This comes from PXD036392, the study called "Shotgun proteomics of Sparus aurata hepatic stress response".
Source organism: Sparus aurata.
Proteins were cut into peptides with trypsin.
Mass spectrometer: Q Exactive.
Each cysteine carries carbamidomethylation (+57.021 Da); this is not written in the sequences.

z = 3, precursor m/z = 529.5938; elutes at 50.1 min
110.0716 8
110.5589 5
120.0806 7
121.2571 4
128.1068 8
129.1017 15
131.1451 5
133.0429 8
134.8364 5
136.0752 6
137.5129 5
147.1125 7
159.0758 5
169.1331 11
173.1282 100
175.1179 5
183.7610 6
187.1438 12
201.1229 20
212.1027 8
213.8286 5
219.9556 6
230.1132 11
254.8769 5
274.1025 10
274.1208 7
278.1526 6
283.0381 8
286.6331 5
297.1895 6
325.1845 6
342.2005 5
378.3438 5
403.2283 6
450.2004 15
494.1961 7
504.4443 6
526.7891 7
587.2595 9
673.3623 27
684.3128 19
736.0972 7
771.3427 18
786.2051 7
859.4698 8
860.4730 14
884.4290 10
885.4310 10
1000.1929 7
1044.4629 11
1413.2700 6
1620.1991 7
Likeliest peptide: TVGATLCISPHGDMK
Reliability: secure, 99%
PTMs: only the fixed ones
Calculated monoisotopic mass: 1585.7592 Da
Precursor error: +0.2 ppm
Share of listed intensity explained: 53%
Neutral mass: 1585.760 Da
Residues whose order the peaks leave open: T1-V2, G3-L6, G12-D13
Fragment ions:
147.11	y_1
278.15	y_2
450.20	y_4
587.26	y_5
684.31	y_6
771.34	y_7
884.43	y_8
1044.46	y_9
201.12	b_2
129.10	y_1-H2O
173.13	a_2
212.10	int GAT-H2O
230.11	int GAT
274.12	int LC
110.07	immonium H
133.04	immonium C(cam)
885.43	y_8 isotope